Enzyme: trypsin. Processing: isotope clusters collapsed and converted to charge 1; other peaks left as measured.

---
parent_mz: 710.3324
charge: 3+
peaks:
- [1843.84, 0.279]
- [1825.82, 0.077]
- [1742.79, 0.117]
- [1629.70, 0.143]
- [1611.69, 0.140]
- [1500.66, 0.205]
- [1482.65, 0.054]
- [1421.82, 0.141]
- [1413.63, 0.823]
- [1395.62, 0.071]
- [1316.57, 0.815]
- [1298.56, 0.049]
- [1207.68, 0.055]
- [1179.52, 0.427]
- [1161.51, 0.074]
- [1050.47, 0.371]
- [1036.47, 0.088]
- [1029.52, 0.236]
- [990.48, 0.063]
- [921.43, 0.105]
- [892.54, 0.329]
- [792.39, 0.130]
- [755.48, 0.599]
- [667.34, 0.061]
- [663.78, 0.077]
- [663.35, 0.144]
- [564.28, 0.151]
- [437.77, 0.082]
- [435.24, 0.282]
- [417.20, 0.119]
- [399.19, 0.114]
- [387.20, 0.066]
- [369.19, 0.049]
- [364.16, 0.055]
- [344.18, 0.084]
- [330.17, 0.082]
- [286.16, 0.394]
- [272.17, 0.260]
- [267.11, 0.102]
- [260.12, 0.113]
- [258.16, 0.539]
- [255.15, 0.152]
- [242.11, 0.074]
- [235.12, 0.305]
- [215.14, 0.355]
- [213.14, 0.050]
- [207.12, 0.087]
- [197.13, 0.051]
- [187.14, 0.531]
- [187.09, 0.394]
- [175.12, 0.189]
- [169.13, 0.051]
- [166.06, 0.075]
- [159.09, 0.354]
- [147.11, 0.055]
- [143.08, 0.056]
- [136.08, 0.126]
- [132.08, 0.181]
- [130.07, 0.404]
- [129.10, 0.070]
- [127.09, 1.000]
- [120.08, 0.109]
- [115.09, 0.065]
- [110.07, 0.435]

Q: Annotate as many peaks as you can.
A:
175.12: y1 +R
272.17: y2 +P
435.24: y3 +Y
564.28: y4 +E
663.35: y5 +V
792.39: y6 +E
921.43: y7 +E
1050.47: y8 +E
1179.52: y9 +E
1316.57: y10 +H
1413.63: y11 +P
1500.66: y12 +S
1629.70: y13 +E
1742.79: y14 +L
1843.84: y15 +T
286.16: b2 +VW
387.20: b3 +T
255.15: y2-NH3
1161.51: y9-H2O
1298.56: y10-H2O
1395.62: y11-H2O
1482.65: y12-H2O
1611.69: y13-H2O
1825.82: y15-H2O
369.19: b3-H2O
258.16: a2
187.14: internal-TL-CO
197.13: internal-TL-H2O
207.12: internal-PH-CO
215.14: internal-TL
235.12: internal-PH
267.11: internal-HE
330.17: internal-LES
344.18: internal-TLE
364.16: internal-PHE
110.07: Imm-H
136.08: Imm-Y
159.09: Imm-W

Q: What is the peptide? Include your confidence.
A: VWTLESPHEEEEVEYPR - confident, 99%

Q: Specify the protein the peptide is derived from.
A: Nucleoporin Nup43 (LOC118271760, A0A9R0ELY6, Spodoptera frugiperda), residues 44 to 60; it is shared, with other genes numbering 1.